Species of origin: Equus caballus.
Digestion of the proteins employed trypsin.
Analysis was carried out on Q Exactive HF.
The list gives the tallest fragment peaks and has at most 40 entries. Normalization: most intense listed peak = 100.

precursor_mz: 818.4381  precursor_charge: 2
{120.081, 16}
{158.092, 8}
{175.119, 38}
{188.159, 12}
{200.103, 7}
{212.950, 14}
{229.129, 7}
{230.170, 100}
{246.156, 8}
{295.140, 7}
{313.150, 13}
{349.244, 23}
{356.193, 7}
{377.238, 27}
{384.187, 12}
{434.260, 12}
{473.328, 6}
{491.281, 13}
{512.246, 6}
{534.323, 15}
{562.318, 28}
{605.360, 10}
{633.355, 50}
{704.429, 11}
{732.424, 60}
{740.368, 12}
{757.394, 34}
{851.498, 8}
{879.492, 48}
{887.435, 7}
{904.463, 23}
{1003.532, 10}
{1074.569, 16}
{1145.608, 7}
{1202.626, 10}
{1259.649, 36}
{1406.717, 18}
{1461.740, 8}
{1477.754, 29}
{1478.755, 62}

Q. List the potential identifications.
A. [TMT6plex]-FGGAAVFPSQAQAR - firm, 99%

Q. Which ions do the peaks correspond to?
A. y_1 at 175.119 | y_2 at 246.156 | y_7 at 757.394 | y_8 at 904.463 | y_9 at 1003.532 | y_10 at 1074.569 | y_11 at 1145.608 | y_12 at 1202.626 | y_13 at 1259.649 | b_1 at 377.238 | b_2 at 434.260 | b_3 at 491.281 | b_4 at 562.318 | b_5 at 633.355 | b_6 at 732.424 | b_7 at 879.492 | y_1-17 at 158.092 | y_2-17 at 229.129 | y_7-17 at 740.368 | y_8-17 at 887.435 | a_1 at 349.244 | a_4 at 534.323 | a_5 at 605.360 | a_6 at 704.429 | a_7 at 851.498 | int. QA at 200.103 | int. PSQ-18 at 295.140 | int. PSQ at 313.150 | int. PSQA at 384.187 | int. PSQAQ at 512.246 | imm(F) at 120.081 | intact tag at 230.170

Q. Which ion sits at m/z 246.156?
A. Ion: y_2. m/z: 246.156. Corresponds to the last 2 residues (AR), charge 1+.